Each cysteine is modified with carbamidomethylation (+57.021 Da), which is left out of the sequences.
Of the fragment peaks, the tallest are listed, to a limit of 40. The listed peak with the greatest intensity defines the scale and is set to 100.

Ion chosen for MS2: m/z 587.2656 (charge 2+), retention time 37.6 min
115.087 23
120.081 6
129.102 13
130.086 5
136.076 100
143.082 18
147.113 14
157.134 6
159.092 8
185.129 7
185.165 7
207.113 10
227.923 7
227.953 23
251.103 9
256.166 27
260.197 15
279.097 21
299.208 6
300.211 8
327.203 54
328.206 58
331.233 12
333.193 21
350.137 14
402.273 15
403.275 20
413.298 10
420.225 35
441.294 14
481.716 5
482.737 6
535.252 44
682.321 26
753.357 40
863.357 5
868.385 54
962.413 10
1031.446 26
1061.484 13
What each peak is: y1 (147.113) | y2 (333.193) | y3 (420.225) | y4 (535.252) | y5 (682.321) | y6 (753.357) | y7 (868.385) | y8 (1031.446) | b2 (143.082) | y1-H2O (129.102) | y1-NH3 (130.086) | a2 (115.087) | internal-YD-CO (251.103) | internal-YD (279.097) | internal-AYD (350.137) | Imm-F (120.081) | Imm-Y (136.076) | Imm-W (159.092)
Proposed sequence: AAYDAFN(deam)SWK
How sure: 99%
PTMs: deamidation on N7
Molecular formula: C55H72N12O17
Monoisotopic mass: 1172.5138 Da
Error: +2.4 ppm
Share of listed intensity explained: 59%
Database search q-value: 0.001
Observed mass: 1172.517 Da
Residues the ladder does not order: none

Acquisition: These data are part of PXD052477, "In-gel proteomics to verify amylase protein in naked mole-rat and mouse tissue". Species listed for the study: Mus musculus and Heterocephalus glaber. Recorded for this sample: extract: in-gel tryptic digest. Proteins were proteolysed with trypsin. Peptides were fragmented with HCD and the spectra were recorded on Orbitrap Exploris 480.